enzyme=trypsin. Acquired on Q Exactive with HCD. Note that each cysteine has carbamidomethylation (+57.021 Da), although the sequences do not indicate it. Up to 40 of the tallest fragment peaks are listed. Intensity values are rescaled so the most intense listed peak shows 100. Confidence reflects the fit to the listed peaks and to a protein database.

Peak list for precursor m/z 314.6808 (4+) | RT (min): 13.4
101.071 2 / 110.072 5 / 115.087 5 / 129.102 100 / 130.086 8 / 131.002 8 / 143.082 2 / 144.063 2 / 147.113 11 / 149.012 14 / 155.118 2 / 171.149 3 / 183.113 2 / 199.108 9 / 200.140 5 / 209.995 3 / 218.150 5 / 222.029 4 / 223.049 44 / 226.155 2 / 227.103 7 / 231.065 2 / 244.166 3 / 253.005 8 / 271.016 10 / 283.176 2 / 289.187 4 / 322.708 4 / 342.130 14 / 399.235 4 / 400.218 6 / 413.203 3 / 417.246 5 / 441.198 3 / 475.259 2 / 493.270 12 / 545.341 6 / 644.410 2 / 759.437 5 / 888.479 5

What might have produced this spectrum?
AAKPEDVKQAAK, 99%

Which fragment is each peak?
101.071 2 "Imm-Q" / 110.072 5 "?" / 115.087 5 "a2" / 129.102 100 "y1-H2O" / 130.086 8 "y1-NH3" / 131.002 8 "?" / 143.082 2 "b2" / 144.063 2 "?" / 147.113 11 "y1" / 149.012 14 "?" / 155.118 2 "?" / 171.149 3 "?" / 183.113 2 "?" / 199.108 9 "?" / 200.140 5 "y2-H2O" / 209.995 3 "?" / 218.150 5 "y2" / 222.029 4 "?" / 223.049 44 "?" / 226.155 2 "?" / 227.103 7 "?" / 231.065 2 "?" / 244.166 3 "?" / 253.005 8 "?" / 271.016 10 "?" / 283.176 2 "?" / 289.187 4 "y3" / 322.708 4 "y6++" / 342.130 14 "PED internal" / 399.235 4 "y4-H2O" / 400.218 6 "y4-NH3" / 413.203 3 "?" / 417.246 5 "y4" / 441.198 3 "PEDV internal" / 475.259 2 "b9-H2O++" / 493.270 12 "y9++" / 545.341 6 "y5" / 644.410 2 "y6" / 759.437 5 "y7" / 888.479 5 "y8"

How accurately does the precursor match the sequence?
Referenced to the computed m/z of 314.6806, the error is +0.7 ppm.

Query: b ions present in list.
b2.